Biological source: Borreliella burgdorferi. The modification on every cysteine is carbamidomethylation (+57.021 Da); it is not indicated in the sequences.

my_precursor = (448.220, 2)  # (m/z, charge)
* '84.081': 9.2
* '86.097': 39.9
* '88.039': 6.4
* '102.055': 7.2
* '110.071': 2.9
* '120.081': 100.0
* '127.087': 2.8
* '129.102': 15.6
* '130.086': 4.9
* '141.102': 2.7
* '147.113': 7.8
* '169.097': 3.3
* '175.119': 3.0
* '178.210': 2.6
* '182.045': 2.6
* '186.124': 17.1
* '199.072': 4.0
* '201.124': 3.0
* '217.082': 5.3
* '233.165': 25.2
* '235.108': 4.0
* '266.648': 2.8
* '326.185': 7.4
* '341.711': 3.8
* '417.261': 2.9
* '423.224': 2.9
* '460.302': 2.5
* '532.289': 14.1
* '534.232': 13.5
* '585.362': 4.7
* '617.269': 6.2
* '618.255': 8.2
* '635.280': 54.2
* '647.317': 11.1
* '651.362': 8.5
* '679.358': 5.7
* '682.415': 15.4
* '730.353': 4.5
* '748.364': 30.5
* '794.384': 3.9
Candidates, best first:
1) FSERN[Deamidated]KN (confidence 0.70)
2) FSERNKN[Deamidated] (confidence 0.25)
Positional isomers that this scan does not fully resolve.
Observed mass: 894.425 Da
Explained peaks, assuming the first: {"120.081": "imm. F", "635.280": "b5", "748.364": "y6", "532.289": "y4", "84.081": "imm. K-NH3", "618.255": "b5-NH3", "102.055": "imm. E", "617.269": "b5-H2O", "217.082": "int SE", "730.353": "y6-H2O", "199.072": "int SE-H2O", "235.108": "b2", "266.648": "y4^2"}